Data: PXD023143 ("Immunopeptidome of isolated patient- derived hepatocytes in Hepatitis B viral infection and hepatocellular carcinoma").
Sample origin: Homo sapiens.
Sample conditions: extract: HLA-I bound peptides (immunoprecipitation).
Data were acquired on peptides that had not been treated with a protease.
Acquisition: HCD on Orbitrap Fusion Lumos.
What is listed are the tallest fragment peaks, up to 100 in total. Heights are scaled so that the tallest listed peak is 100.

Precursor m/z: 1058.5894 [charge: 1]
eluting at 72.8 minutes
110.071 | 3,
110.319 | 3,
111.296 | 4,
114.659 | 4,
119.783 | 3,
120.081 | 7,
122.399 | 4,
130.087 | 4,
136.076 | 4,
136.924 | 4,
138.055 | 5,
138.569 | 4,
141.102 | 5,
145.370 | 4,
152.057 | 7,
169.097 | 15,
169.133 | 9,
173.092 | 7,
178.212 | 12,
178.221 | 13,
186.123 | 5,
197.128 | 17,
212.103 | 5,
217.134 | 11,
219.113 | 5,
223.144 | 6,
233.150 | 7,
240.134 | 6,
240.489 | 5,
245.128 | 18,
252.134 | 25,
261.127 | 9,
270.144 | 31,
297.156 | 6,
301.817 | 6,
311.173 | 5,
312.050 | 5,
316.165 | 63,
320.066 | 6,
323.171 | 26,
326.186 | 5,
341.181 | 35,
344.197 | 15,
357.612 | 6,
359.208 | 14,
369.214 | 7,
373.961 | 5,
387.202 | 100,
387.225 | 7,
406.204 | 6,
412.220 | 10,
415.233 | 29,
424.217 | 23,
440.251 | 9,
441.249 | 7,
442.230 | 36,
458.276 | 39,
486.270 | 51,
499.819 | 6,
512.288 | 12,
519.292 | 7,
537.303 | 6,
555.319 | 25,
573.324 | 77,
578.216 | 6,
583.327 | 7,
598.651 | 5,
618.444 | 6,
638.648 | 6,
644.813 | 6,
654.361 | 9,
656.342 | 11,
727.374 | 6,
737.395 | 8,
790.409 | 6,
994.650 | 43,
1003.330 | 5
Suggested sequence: VPFAAPATATI [0.99]
Mods: none
Chemical formula: C50H79N11O14
Calculated mass: 1057.5808 Da
Mass error: +1.3 ppm
Bonds covered: 7 of 10
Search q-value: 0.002
Species: Homo sapiens
Order not fixed by the main ion series: V1-P2, T8-A9, T10-I11
Marked peaks: imm. F at 120.081; a2 at 169.133; b2 at 197.128; y2 at 233.150; AAP internal at 240.134; PAT-H2O internal at 252.134; PAT internal at 270.144; AAPA internal at 311.173; PFA internal at 316.165; APAT internal at 341.181; b3 at 344.197; PFAA internal at 387.202; y4-H2O at 387.225; b4 at 415.233; PATAT internal at 442.230; a5 at 458.276; b5 at 486.270; y6-H2O at 555.319; y6 at 573.324; b6 at 583.327; b7 at 654.361; b8-H2O at 737.395